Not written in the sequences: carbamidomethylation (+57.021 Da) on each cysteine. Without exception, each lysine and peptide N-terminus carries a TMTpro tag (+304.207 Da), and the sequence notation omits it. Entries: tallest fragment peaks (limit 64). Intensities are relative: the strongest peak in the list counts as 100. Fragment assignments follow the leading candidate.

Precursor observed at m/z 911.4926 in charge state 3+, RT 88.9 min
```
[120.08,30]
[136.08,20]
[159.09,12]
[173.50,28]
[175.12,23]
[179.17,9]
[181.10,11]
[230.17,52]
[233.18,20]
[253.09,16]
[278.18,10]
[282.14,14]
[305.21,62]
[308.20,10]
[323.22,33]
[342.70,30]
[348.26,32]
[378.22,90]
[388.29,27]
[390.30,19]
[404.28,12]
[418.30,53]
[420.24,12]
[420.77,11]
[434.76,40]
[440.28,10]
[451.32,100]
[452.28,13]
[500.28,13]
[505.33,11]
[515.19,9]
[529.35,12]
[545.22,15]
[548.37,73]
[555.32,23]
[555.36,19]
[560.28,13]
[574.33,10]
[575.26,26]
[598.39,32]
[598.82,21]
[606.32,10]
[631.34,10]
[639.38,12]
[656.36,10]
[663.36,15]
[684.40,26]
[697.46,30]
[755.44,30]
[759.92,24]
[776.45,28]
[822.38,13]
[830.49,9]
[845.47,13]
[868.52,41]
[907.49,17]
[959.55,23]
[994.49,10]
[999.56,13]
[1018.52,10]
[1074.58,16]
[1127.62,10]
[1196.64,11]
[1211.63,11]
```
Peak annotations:
mz,ion
451.32,y(1)
378.22,b(4)++
305.21,intact tag
418.30,b(1)
868.52,b(5)
434.76,b(5)++
598.39,y(2)
342.70,b(3)++
697.46,y(3)
755.44,b(4)
120.08,F immonium
684.40,b(3)
759.92,y(10)++
959.55,y(5)
598.82,b(8)-H2O++
555.36,b(2)
390.30,a(1)
1074.58,y(6)
253.09,internal-HD
282.14,internal-SPP
500.28,b(6)++
999.56,b(6)
560.28,internal-PPIHD
1211.63,y(7)
1196.64,b(8)-H2O
1018.52,b(15)++
278.18,b(2)++
1127.62,b(7)
308.20,internal-PPI
606.32,y(7)++
656.36,b(9)++
515.19,internal-HDFD
Ranking:
#1 IHEAIMQSPPIHDFDVFK | almost certain
Molecular formula: C114[13C]14H196N26[15N]4O33S
Precursor error: -3.4 ppm
Explained intensity: 58%
Cleavages seen: 15 of 17
From protein: Damage-control phosphatase ARMT1 (Armt1, Q6AYT5)
Residues: 124-141
Species: Rattus norvegicus
Precursor neutral mass: 2731.456 Da
Residues the ladder does not order: P10-I11, F14-D15

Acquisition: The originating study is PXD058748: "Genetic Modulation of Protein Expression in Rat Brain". Species: Rattus norvegicus. Experimental condition: material: whole brain. The proteins underwent trypsin digestion. The peptide ions were fragmented by HCD; the mass spectrometer was Orbitrap Fusion.